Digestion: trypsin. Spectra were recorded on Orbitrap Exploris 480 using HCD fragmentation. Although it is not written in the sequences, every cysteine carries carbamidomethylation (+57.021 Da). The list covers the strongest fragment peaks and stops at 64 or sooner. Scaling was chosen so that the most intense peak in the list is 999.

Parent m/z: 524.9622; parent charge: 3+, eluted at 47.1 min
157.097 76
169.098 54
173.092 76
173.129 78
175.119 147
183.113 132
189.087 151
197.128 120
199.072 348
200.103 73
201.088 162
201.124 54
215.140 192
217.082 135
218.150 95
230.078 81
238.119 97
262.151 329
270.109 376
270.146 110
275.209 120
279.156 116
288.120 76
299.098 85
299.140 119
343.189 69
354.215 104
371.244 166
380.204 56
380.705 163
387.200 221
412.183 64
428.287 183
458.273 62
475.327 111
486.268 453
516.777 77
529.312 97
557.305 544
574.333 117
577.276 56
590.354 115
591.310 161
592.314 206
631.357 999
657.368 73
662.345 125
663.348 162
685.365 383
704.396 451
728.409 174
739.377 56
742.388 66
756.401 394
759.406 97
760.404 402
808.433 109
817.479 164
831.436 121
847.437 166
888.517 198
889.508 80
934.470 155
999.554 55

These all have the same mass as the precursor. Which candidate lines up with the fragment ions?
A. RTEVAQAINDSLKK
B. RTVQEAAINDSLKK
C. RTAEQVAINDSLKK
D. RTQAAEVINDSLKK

A
b and y ions matched: 13 for A, 9 for B, 9 for C and 6 for D.

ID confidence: 99%
Annotated peaks: 275.209 is y2, 279.156 is b5^2, 343.189 is b6^2, 387.200 is b3, 458.273 is a4, 475.327 is y4, 486.268 is b4, 529.312 is a5, 557.305 is b5, 590.354 is y5, 657.368 is a6, 685.365 is b6, 704.396 is y6, 728.409 is a7, 739.377 is b7-NH3, 756.401 is b7, 817.479 is y7, 888.517 is y8, 999.554 is y9-NH3
Probable co-eluting peptide: NTAEPYPVR, 2+, precursor 523.77. Ions: 175.119 is y1, 371.244 is y3, 631.357 is y5, 760.404 is y6, 831.436 is y7